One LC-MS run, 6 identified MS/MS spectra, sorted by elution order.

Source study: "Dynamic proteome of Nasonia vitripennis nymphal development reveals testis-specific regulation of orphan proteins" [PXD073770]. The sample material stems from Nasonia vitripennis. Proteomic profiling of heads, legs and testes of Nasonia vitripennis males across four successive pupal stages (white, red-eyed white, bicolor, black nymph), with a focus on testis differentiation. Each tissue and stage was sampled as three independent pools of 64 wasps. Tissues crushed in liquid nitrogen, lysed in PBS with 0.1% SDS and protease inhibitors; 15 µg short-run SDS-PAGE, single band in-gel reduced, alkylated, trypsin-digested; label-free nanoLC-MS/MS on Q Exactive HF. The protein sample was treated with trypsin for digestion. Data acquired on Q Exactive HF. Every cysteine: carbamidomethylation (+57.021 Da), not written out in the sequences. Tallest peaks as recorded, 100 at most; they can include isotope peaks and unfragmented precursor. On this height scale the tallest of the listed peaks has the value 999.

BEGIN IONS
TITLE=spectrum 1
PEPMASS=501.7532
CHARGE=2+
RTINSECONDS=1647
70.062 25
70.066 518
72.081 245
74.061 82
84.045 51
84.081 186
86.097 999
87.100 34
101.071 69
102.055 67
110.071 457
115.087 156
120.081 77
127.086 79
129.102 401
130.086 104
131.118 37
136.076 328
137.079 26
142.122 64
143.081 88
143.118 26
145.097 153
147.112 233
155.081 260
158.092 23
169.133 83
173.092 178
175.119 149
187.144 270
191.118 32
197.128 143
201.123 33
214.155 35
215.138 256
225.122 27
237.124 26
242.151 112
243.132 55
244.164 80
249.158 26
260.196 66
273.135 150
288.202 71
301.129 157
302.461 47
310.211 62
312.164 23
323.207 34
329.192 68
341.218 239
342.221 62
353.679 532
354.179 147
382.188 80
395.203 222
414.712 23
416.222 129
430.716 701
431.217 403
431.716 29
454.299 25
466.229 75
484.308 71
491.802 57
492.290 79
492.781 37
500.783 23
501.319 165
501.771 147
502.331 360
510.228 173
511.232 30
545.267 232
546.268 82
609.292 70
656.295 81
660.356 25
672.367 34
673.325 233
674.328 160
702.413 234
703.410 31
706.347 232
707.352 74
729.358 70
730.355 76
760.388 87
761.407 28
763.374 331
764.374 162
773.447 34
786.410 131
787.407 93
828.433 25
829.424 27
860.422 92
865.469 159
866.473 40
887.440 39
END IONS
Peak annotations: y1 +R at 175.119 | y3 +YG at 395.203 | y4 +D at 510.228 | y5 +V at 609.292 | y6 +P at 706.347 | y6^2 at 353.679 | y7 +G at 763.374 | y7^2 at 382.188 | y8 +P at 860.422 | y8^2 at 430.716 | y9^2 +A at 466.229 | b2 +AA at 143.081 | y1-17 at 158.092 | a2 at 115.087 | immonium P at 70.066 | immonium V at 72.081 | immonium Y at 136.076 | immonium Y isotope at 137.079 | y6^2 isotope at 354.179 | y8^2 isotope at 431.217 | y8^2 2nd isotope at 431.716 | y4 isotope at 511.232 | y6 isotope at 707.352 | y7 isotope at 764.374
Ranking:
1) AAPGPVDYGR	secure

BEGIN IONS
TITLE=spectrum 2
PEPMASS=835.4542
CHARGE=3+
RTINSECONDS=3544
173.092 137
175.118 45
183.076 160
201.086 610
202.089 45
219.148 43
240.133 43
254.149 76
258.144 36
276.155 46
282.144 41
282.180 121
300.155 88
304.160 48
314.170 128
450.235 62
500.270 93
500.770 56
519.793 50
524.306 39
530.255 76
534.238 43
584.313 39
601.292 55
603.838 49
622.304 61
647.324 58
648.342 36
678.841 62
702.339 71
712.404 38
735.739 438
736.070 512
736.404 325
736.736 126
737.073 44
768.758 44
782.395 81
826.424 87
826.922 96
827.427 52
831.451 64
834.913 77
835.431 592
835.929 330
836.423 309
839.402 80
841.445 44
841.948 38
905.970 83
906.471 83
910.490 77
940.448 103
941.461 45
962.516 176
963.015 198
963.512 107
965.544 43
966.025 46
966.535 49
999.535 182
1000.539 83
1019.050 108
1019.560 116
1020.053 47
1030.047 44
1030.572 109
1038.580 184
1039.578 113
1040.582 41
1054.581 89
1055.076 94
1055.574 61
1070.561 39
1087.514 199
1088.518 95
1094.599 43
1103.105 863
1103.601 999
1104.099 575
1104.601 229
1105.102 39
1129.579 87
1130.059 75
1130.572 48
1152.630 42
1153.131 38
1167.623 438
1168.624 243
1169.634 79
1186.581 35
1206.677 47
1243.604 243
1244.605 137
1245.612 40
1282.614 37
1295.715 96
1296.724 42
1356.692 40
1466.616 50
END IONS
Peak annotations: y2 +EK at 276.155 | y4 +EE at 534.238 | y5 +I at 647.324 | y7 +AI at 831.451 | y9 +PA at 999.535 | y9^2 at 500.270 | y10 +A at 1070.561 | y11 +P at 1167.623 | y11^2 at 584.313 | y12 +K at 1295.715 | y13^2 +K at 712.404 | y15^2 +EE at 841.445 | y16^2 +E at 905.970 | y17^2 +L at 962.516 | y18^2 +I at 1019.050 | y19^2 +A at 1054.581 | y20^2 +P at 1103.105 | y20^3 at 735.739 | y21^2 +V at 1152.630 | y21^3 at 768.758 | b2 +EA at 201.086 | b3 +V at 300.155 | y2-18 at 258.144 | y20-17^2 at 1094.599 | b2-18 at 183.076 | b3-18 at 282.144 | b5-18 at 450.235 | a2 at 173.092 | int. APA at 240.133 | int. PAI at 282.180 | int. PAILE at 524.306 | b2 isotope at 202.089 | y9^2 isotope at 500.770 | y20^3 isotope at 736.070 | y20^3 2nd isotope at 736.404 | y20^3 3rd isotope at 736.736 | y15^2 isotope at 841.948 | y16^2 isotope at 906.471 | y17^2 isotope at 963.015 | y17^2 2nd isotope at 963.512 | y9 isotope at 1000.539 | y18^2 isotope at 1019.560 | y18^2 2nd isotope at 1020.053 | y19^2 isotope at 1055.076 | y19^2 2nd isotope at 1055.574 | y20^2 isotope at 1103.601 | y20^2 2nd isotope at 1104.099 | y20^2 3rd isotope at 1104.601 | y21^2 isotope at 1153.131 | y11 isotope at 1168.624 | y11 2nd isotope at 1169.634 | y12 isotope at 1296.724
Ranking:
1) EAVPAILEEEKKPAPAAIIEEEK	secure

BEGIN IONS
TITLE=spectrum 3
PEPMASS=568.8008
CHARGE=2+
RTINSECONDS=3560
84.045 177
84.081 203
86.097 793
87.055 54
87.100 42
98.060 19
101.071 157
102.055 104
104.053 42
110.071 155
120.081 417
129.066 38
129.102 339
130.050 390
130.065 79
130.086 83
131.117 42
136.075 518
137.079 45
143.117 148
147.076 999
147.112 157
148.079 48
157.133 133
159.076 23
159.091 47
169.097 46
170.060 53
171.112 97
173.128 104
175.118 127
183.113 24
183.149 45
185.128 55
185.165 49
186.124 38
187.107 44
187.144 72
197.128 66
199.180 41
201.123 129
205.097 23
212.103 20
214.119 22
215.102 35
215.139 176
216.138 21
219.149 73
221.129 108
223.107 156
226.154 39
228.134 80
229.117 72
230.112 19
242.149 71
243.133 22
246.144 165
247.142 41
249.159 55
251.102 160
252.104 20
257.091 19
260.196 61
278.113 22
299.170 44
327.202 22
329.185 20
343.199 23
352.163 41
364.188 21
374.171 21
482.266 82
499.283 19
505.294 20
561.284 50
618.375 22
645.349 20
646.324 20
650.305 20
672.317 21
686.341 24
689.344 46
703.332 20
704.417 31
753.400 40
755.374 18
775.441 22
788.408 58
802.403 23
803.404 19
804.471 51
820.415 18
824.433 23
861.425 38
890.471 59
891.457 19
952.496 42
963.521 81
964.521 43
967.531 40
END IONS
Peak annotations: y1 +Q at 147.076 | y2 +V at 246.144 | y7 at 645.349 | b2 +SY at 251.102 | b3 +L at 364.188 | b8 at 820.415 | b9 +A at 891.457 | y1-18 at 129.066 | y1-17 at 130.050 | y2-18 at 228.134 | y2-17 at 229.117 | y3-18 at 299.170 | b6-18 at 646.324 | b7-18 at 703.332 | b8-18 at 802.403 | a2 at 223.107 | int. TAG-18 at 212.103 | int. TAG at 230.112 | int. GVAV at 327.202 | int. LQT at 343.199 | immonium Q-17 at 84.045 | immonium L/I at 86.097 | immonium Q at 101.071 | immonium Y at 136.075 | immonium L/I isotope at 87.100 | immonium Y isotope at 137.079 | y1 isotope at 148.079 | b2 isotope at 252.104 | b8-18 isotope at 803.404
Ranking:
1) SYLQTAGVAVQ	secure

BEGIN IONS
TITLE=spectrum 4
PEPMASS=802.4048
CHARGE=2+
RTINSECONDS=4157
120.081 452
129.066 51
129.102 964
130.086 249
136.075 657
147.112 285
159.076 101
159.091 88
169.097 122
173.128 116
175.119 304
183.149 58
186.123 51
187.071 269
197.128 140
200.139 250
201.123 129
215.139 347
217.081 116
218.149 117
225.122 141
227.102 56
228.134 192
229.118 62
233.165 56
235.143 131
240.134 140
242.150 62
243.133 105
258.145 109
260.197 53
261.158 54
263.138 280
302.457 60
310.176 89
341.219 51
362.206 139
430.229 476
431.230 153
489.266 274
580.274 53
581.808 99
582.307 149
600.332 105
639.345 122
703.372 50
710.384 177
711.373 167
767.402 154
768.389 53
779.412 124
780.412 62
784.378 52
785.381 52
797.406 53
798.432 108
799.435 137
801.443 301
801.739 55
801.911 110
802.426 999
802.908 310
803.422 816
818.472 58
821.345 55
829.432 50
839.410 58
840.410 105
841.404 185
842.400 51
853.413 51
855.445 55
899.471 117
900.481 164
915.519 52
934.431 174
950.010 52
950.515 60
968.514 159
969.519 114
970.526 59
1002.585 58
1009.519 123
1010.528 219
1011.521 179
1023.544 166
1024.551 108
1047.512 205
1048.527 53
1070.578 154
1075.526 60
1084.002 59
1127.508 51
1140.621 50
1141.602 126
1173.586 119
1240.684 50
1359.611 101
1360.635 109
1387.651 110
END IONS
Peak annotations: y1 +K at 147.112 | y5 at 489.266 | y8 +CGD at 821.345 | y9 +L at 934.431 | y10 +L at 1047.512 | b2 +SE at 217.081 | y1-18 at 129.102 | y1-17 at 130.086
Ranking:
1) SEINILLCGDPGTSK	probable
Likely interfering peptide: YVVVAGITPTPLGEGK (2+), giving b2 at 263.138 | b3 at 362.206 | y6 at 600.332 | y8 at 798.432 | y12 at 1140.621

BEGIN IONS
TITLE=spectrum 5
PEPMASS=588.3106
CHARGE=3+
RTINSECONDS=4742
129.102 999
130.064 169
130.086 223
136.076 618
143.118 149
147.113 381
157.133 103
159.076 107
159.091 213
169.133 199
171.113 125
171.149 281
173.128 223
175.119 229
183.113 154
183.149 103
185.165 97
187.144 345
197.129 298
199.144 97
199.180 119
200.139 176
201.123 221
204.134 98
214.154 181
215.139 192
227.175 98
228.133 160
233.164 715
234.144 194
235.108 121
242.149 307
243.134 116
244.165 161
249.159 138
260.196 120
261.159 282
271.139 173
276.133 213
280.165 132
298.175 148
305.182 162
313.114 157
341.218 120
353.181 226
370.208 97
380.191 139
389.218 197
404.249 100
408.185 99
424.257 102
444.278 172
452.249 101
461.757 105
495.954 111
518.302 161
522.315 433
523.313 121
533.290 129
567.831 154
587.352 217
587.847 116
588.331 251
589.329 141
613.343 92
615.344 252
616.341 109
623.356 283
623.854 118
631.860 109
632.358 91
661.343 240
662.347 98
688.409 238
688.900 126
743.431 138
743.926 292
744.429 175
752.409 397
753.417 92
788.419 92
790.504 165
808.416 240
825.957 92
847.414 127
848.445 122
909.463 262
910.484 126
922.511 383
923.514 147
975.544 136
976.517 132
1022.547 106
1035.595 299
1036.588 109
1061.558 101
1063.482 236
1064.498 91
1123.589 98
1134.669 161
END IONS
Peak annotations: y1 +K at 147.113 | y2 +G at 204.134 | y3 +T at 305.182 | y4 +V at 404.249 | y5 +E at 533.290 | y6 +Q at 661.343 | y7 +F at 808.416 | y8 +T at 909.463 | y9 +L at 1022.547 | y10 +T at 1123.589 | y1-18 at 129.102 | y1-17 at 130.086 | b4-18 at 313.114 | a2 at 159.076 | y6 isotope at 662.347
Ranking:
1) EGGSIPVTLTFQEVTGK	probable
Likely interfering peptide: LFQLQVLGLHGNPLSK (3+), giving y2 at 234.144 | b2 at 261.159 | b3 at 389.218 | y4 at 444.278 | y6 at 615.344 | y9 at 922.511 | y10 at 1035.595

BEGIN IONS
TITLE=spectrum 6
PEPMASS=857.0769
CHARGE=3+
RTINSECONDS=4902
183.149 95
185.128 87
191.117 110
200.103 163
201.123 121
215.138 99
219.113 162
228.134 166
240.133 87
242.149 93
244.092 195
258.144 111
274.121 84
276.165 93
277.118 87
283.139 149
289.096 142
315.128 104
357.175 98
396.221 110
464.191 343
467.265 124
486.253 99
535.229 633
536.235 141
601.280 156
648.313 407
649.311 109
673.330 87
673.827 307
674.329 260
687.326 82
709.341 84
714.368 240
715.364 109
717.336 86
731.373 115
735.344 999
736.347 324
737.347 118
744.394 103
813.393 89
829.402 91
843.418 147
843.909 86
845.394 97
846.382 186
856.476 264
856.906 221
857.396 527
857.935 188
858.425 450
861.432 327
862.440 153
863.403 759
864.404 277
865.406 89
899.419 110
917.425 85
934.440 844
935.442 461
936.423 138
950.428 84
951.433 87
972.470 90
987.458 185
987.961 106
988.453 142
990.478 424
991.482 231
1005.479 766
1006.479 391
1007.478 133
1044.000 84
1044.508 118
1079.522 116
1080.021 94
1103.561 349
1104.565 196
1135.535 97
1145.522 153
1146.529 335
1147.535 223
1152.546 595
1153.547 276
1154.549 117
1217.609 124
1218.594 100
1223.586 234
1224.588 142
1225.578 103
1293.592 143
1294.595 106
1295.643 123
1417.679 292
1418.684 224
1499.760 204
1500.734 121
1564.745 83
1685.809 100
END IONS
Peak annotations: y3 +CER at 464.191 | y4 +A at 535.229 | y5 +I at 648.313 | y6 +S at 735.344 | y7 +Q at 863.403 | y8 +A at 934.440 | y9 +A at 1005.479 | y10 +F at 1152.546 | y11 +A at 1223.586 | b2 +KE at 258.144 | b4 +EV at 486.253 | b5 +D at 601.280 | b6 +L at 714.368 | b7 +F at 861.432 | b8 +E at 990.478 | b9 +L at 1103.561 | b10 +N at 1217.609 | b11^2 +E at 673.827 | b12 +A at 1417.679 | b12^2 at 709.341 | b13 +F at 1564.745 | y6-18 at 717.336 | y7-18 at 845.394 | y7-17 at 846.382 | y8-17 at 917.425 | y9-18 at 987.458 | b2-18 at 240.133 | b7-18 at 843.418 | b8-18 at 972.470 | b19-18^2 at 1044.508 | int. IA at 185.128 | int. AF-28 at 191.117 | int. AQ at 200.103 | int. SI at 201.123 | int. AF at 219.113 | int. LN at 228.134 | int. NE at 244.092 | int. FE at 277.118 | int. NEA at 315.128 | int. ELN at 357.175 | y4 isotope at 536.235 | y5 isotope at 649.311 | b11^2 isotope at 674.329 | y6 isotope at 736.347 | y6 2nd isotope at 737.347 | b7 isotope at 862.440 | y7 isotope at 864.404 | y7 2nd isotope at 865.406 | y8 isotope at 935.442 | y9-18 isotope at 988.453 | b8 isotope at 991.482 | y9 isotope at 1006.479 | y9 2nd isotope at 1007.478 | b9 isotope at 1104.565 | y10 isotope at 1153.547 | y10 2nd isotope at 1154.549 | y11 isotope at 1224.588 | b12 isotope at 1418.684
Ranking:
1) KEEVDLFELNEAFAAQSIACER	secure